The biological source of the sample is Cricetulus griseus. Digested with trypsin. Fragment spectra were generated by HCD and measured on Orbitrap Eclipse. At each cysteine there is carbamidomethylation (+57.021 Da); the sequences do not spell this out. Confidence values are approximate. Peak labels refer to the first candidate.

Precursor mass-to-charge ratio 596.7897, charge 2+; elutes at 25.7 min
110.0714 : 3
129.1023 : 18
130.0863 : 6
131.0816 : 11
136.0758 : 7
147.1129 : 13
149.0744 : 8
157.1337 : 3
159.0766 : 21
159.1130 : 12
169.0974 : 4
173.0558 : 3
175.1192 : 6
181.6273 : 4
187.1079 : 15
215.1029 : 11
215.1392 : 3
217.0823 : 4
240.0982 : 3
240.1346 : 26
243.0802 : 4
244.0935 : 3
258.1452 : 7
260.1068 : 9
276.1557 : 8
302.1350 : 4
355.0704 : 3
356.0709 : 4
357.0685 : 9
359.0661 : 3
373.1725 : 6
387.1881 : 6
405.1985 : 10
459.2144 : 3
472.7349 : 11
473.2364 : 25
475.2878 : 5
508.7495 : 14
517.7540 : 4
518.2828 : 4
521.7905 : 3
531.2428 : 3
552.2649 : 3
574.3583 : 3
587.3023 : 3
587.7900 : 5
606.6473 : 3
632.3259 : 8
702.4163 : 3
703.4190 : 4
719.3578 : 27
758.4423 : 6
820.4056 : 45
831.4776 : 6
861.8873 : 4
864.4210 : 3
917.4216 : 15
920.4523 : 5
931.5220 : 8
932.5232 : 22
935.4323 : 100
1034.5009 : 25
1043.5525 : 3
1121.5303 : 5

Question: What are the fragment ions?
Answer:
147.1129 y1
276.1557 y2
405.1985 y3
518.2828 y4
632.3259 y5
719.3578 y6
820.4056 y7
935.4323 y8
1034.5009 y9
517.7540 y9²⁺
1121.5303 y10
159.0766 b2
258.1452 b3
373.1725 b4
917.4216 b9
129.1023 y1-H2O
130.0863 y1-NH3
387.1881 y3-H2O
459.2144 y8-H2O²⁺
508.7495 y9-H2O²⁺
552.2649 y10-H2O²⁺
240.1346 b3-H2O
131.0816 a2
159.1130 int SV-CO
169.0974 int SV-H2O
187.1079 int SV
215.1029 int VD
217.0823 int DT
302.1350 int SVD

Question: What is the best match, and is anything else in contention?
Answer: ASVDTSNIEEK
How sure: 99%
Other contenders: none

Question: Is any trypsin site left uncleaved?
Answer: None present.